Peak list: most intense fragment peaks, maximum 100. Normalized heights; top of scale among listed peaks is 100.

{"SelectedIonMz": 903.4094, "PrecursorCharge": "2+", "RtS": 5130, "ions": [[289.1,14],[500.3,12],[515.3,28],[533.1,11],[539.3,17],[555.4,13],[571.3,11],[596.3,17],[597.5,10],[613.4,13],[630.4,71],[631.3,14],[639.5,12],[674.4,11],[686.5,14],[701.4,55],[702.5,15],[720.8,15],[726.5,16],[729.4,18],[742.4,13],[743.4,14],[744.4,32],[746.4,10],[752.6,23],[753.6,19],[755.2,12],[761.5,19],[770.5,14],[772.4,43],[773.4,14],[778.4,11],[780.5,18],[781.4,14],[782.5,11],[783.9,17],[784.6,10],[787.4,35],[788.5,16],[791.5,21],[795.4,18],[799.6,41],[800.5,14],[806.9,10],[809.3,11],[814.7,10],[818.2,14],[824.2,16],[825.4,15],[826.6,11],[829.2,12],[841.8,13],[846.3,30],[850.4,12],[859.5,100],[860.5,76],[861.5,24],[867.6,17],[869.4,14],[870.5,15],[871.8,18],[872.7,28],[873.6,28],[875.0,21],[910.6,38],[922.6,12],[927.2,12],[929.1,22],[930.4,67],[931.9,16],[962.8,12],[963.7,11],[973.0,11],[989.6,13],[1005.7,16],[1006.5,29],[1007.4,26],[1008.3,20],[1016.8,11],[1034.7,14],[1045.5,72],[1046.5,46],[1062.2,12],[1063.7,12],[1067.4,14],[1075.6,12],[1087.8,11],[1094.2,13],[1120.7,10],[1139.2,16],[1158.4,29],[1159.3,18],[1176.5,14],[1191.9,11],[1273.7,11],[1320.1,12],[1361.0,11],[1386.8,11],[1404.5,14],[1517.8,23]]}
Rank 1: DTNDSDLDASAADLINR (near certain, 99%)
Modifications: none; Cleavages seen: 12 of 16; Residues whose order the peaks leave open: N3-S5, D6-L7, N16-R17
Marked peaks:
859.5 y8
1045.5 y10
630.4 y5
930.4 y9
701.4 y6
1046.5 y10 13C
772.4 y7
846.3 y16^2
1158.4 b12-H2O
515.3 y4
1159.3 b12-H2O 13C
795.4 y15^2
702.5 y6 13C
631.3 y5 13C
1404.5 b14
773.4 y7 13C
1176.5 b12
289.1 y2
1273.7 y12
533.1 b5

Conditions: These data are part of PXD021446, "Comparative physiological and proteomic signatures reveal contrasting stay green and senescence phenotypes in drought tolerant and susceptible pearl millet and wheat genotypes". The study covers Triticum aestivum and [Pennisetum] glaucum subsp. monodii. The digesting enzyme was trypsin. Data were collected with CID fragmentation on LTQ Orbitrap Elite. Low-resolution MS/MS; allow 0.5 m/z on fragment masses.